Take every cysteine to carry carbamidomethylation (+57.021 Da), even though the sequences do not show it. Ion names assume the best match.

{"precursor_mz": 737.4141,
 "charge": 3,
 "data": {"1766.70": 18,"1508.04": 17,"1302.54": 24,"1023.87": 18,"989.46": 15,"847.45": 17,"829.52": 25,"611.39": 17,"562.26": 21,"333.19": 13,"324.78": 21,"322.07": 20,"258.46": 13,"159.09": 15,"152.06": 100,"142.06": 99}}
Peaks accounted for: y7 = 829.52; y11(2+) = 611.39; b5 = 562.26; b9 = 989.46
Best hit: [Gln->pyro-Glu]-QHLAEVAQEPPVVPIYPVIK - 60%
Precursor neutral mass: 2209.220 Da

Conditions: The sample is from Caenorhabditis elegans. The sample: material: whole worm lysate, RNA bait pulldown; time: gravid adult; medium: NGM plates with E. coli HB101. The protease here was trypsin. The experiment used Q Exactive as its mass spectrometer. Processing: isotope clusters collapsed and converted to charge 1; other peaks left as measured.